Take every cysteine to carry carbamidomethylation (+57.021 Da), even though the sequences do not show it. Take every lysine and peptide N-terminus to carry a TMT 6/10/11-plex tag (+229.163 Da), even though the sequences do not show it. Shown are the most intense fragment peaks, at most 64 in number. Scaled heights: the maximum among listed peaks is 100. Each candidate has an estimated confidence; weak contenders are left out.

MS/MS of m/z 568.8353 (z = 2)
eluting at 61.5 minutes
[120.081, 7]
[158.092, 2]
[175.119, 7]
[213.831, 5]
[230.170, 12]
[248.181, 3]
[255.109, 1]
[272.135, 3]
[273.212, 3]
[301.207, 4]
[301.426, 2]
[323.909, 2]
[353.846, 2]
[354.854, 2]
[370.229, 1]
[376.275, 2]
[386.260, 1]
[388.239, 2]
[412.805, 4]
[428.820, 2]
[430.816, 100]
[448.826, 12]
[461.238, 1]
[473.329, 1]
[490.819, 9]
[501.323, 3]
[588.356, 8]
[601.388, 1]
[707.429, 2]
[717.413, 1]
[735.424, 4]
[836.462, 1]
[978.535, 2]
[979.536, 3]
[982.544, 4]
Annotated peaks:
m/z 175.119: y1 +R
m/z 836.462: y7
m/z 301.207: b1 +A
m/z 388.239: b2 +S
m/z 501.323: b3 +L
m/z 588.356: b4 +S
m/z 735.424: b5 +F
m/z 158.092: y1-NH3
m/z 272.135: y2-NH3
m/z 370.229: b2-H2O
m/z 717.413: b5-H2O
m/z 273.212: a1
m/z 473.329: a3
m/z 707.429: a5
m/z 120.081: imm(F)
m/z 230.170: whole tag
Best match: ASLSFLNR
Certainty: 0.99
Mods: only the fixed ones
Theoretical neutral mass: 1135.6552 Da
Matched intensity: 28%
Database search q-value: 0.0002
Protein match: Palmitoyl-protein thioesterase ABHD10, mitochondrial (Abhd10, Q6PE15)
Protein positions: 44-51
Protein's organism: Mus musculus
Neutral mass: 1135.656 Da
Order taken from the database: L6-N7

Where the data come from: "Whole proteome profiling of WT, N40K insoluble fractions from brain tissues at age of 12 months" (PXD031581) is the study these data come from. Derived from Mus musculus. The sample: run type: fraction series; material: hippocampus; time: 12 months of age; extract: RIPA-insoluble fraction (8 M urea, 2% SDS); tmt mix: wild type and N40K transgenic; fraction: 25. Peptides were produced with trypsin as the protease. The fragmentation method was HCD, and the measurements were made on Q Exactive HF.